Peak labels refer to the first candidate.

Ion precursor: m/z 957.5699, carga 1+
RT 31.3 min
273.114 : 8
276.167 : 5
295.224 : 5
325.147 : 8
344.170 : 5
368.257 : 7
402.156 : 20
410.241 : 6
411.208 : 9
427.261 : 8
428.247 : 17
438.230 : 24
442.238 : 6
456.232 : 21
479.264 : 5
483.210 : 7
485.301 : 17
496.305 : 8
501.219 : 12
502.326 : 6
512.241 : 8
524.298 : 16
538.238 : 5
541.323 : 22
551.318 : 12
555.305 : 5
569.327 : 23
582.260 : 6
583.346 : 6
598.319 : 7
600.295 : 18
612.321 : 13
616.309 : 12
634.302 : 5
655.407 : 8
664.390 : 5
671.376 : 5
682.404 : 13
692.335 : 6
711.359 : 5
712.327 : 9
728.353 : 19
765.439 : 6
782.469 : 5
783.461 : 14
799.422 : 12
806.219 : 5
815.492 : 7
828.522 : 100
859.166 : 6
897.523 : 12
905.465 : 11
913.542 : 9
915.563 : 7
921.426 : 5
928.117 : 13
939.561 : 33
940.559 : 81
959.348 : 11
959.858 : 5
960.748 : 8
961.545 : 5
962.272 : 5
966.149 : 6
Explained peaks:
276.167,y2
325.147,b4-H2O
428.247,a5
438.230,b5-H2O
456.232,b5
485.301,y4-NH3
502.326,y4
541.323,a6
551.318,b6-H2O
569.327,b6
655.407,y6-NH3
664.390,b7-H2O
682.404,b7
765.439,b8-H2O
783.461,b8
828.522,y8
939.561,prec-H2O
940.559,prec-NH3
Candidates:
#1 EGVGILLTR (almost certain)
Mods: none | Protein: Mitochondrial import inner membrane translocase subunit Tim17-B (TIMM17B, O60830) | Residues: 127-135 | Species: Homo sapiens | Observed mass: 956.563 Da

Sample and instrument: Sample organism: Homo sapiens. The sample: material: pleural effusion cells; clinical group: epithelioid malignant pleural mesothelioma; extract: HLA class I peptides (W6/32 immunoprecipitation). Data were acquired on peptides that had not been treated with a protease. MS/MS acquired on Bruker Daltonics timsTOF series.